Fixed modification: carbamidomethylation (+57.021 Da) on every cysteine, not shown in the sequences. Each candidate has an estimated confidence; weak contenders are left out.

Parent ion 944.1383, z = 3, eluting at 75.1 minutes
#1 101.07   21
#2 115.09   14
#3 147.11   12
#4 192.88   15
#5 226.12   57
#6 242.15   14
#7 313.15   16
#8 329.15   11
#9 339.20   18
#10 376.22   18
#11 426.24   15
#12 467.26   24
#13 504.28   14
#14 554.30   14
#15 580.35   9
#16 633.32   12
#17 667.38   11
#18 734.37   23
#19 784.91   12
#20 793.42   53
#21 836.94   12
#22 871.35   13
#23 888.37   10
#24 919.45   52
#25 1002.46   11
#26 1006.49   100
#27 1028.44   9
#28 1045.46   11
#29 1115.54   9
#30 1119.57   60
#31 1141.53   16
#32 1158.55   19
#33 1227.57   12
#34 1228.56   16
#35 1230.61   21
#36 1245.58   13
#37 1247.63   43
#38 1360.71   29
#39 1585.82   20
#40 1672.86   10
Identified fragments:
- 147.11: y1
- 376.22: y3
- 504.28: y4
- 633.32: y5
- 734.37: y6
- 919.45: y8
- 1006.49: y9
- 1119.57: y10
- 1247.63: y11
- 1360.71: y12
- 1585.82: y14
- 793.42: y14^2
- 1672.86: y15
- 836.94: y15^2
- 329.15: b3
- 888.37: b8
- 1045.46: b9
- 1158.55: b10
- 1245.58: b11
- 1230.61: y11-NH3
- 784.91: y14-NH3^2
- 871.35: b8-NH3
- 1028.44: b9-NH3
- 1141.53: b10-NH3
- 1227.57: b11-H2O
- 1228.56: b11-NH3
- 101.07: a1
- 226.12: int PQ
- 242.15: int QI
- 313.15: int SPQ
- 339.20: int PQI
- 426.24: int ISPQ
- 467.26: int PQIQ
- 580.35: int PQIQL
- 667.38: int PQIQLS
Likeliest peptide: QAESQSQER[+0.9840]ISPQIQLSGQTEQTQK
Probability correct: 98%
Competing matches: none
Elemental formula: C115H192N36O47 | Calculated mass: 2829.3741 Da | Precursor mass error: +6.7 ppm | Protein's organism: Homo sapiens | Measured neutral mass: 2829.393 Da

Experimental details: The sample under study is from Homo sapiens. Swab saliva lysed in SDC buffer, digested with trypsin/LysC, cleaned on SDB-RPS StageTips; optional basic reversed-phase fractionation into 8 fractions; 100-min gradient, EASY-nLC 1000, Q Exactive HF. Peptides were generated by digestion with trypsin. Acquired with HCD fragmentation.